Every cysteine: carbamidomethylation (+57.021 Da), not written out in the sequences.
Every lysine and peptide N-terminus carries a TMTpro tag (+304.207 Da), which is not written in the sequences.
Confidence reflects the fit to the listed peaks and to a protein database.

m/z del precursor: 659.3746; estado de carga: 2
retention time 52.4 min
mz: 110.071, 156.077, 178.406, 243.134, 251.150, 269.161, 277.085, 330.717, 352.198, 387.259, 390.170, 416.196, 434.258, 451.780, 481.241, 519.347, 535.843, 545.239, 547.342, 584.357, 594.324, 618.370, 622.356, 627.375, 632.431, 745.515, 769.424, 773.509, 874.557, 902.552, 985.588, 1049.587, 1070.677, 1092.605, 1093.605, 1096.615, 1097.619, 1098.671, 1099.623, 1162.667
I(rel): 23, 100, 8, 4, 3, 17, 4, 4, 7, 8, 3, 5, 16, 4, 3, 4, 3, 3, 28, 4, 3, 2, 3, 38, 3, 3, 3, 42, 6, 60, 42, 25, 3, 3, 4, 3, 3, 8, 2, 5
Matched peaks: 110.071 is H immonium | 156.077 is y1 | 243.134 is internal LE | 251.150 is y2-H2O | 269.161 is y2 | 277.085 is internal EM(ox) | 352.198 is y3-CH4SO | 390.170 is internal LEM(ox) | 416.196 is y3 | 434.258 is b1 | 481.241 is y4-CH4SO | 519.347 is a2 | 545.239 is y4 | 547.342 is b2 | 594.324 is y5-CH4SO | 627.375 is prec-CH4SO^2 | 632.431 is a3 | 745.515 is a4 | 773.509 is b4 | 874.557 is a5 | 902.552 is b5 | 985.588 is b6-CH4SO | 1049.587 is b6 | 1098.671 is b7-CH4SO | 1162.667 is b7
Best hit: EILLEM(ox)IH, probability 99%
Calculated mass: 1316.7335 Da; Precursor error: +0.9 ppm; Intensity explained: 89%; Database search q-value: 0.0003; Protein match: BAG family molecular chaperone regulator 2 (BAG2, O95816); Residues: 54-61; Precursor neutral mass: 1316.735 Da

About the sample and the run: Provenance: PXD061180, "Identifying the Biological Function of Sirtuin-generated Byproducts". The specimen is from Homo sapiens. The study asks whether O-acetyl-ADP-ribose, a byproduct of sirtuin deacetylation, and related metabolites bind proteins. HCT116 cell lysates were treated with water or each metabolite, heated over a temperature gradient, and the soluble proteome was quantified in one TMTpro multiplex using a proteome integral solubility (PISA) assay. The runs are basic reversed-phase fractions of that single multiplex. Sample details: strain: HCT116; material: cell lysate; extract: soluble fraction after 48-58 °C heat gradient; multiplexed treatments: water control, O-acetyl-ADP-ribose, ADP-ribose, nicotinamide, NAD, AMP (1 mM each). Digestion: trypsin. Spectra from Orbitrap Fusion Lumos, fragmentation method HCD.